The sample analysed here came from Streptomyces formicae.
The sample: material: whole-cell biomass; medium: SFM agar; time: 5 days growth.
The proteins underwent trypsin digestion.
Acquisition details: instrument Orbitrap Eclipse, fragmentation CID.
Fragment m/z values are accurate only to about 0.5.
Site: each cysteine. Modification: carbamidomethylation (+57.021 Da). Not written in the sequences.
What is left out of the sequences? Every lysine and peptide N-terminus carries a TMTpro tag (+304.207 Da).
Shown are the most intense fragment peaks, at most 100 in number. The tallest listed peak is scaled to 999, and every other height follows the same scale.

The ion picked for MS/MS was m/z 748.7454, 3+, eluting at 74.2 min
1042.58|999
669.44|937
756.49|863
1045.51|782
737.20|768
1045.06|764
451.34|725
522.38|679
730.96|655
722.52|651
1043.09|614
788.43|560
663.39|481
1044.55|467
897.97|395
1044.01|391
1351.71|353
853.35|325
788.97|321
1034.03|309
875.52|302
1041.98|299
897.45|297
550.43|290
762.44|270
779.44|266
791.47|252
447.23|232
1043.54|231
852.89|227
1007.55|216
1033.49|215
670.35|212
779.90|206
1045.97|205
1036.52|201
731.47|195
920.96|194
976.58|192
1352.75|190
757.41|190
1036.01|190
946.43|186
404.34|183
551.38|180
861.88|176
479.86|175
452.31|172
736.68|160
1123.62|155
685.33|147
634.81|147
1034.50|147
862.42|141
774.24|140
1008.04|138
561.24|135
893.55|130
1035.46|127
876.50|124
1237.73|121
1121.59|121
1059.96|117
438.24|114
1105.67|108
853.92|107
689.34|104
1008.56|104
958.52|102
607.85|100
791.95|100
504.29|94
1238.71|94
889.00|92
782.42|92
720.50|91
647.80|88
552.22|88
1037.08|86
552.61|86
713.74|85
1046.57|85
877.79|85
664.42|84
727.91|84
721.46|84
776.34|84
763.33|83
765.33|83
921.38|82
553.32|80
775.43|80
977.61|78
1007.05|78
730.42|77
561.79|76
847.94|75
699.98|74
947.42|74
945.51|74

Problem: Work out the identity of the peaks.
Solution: {"451.34": "y1 +K", "522.38": "y2 +A", "669.44": "y3 +F", "756.49": "y4 +S", "893.55": "y5 +H", "1007.55": "y7 +GG", "1121.59": "y8 +N", "561.24": "y8++", "634.81": "y9++ +F", "685.33": "y10++ +T", "791.47": "y12++ +VL", "920.96": "y15++ +SGD", "404.34": "b1 +V", "663.39": "b4 +SGD", "762.44": "b5 +V", "875.52": "b6 +L", "976.58": "b7 +T", "1123.62": "b8 +F", "1237.73": "b9 +N", "647.80": "b10++ +G", "1351.71": "b11 +G", "788.43": "b13++ +HS", "861.88": "b14++ +F", "897.45": "b15++ +A", "1105.67": "b8-H2O", "504.29": "y7++ or y2-H2O", "452.31": "y1 13C", "664.42": "b4 13C", "670.35": "y3 13C", "757.41": "y4 13C", "763.33": "b5 13C", "977.61": "b7 13C", "1238.71": "b9 13C", "1352.75": "b11 13C"}

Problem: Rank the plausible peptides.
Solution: VSGDVLTFNGGHSFAK - confident

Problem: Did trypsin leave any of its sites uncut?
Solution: None present.

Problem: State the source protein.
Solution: GH64 domain-containing protein (KY5_7068c, A0A291QKP8), residues 288 to 303.